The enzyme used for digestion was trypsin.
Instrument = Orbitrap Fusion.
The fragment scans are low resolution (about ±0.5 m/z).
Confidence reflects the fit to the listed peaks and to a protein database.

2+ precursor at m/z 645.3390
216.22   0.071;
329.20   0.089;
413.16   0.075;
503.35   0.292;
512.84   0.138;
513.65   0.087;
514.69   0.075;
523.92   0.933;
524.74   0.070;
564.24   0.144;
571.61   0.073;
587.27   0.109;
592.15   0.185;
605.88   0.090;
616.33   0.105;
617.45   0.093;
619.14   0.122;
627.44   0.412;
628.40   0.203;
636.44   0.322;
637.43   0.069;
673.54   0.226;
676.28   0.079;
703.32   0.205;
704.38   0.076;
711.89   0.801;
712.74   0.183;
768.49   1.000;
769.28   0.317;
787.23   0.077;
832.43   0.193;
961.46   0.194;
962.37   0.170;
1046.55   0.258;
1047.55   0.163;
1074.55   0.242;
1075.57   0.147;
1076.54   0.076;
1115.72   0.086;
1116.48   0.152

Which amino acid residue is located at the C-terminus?
R, that is, arginine.

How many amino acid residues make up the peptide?
11 residues in total.

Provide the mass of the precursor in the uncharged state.
First m/z − 1.00728, then × 2: 1288.663 Da.

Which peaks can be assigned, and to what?
503.35 -> y4; 703.32 -> y6 +EA; 832.43 -> y7 +E; 961.46 -> y8 +E; 1074.55 -> y9 +L; 216.22 -> b2 +TN; 329.20 -> b3 +L; 587.27 -> b5 +EE; 787.23 -> b7 +EA; 636.44 -> p-H2O^2; 704.38 -> y6 iso1; 1075.57 -> y9 iso1

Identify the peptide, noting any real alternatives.
TNLEEEASKLR
Confidence: confident

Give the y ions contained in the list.
y4, y6, y7, y8 and y9.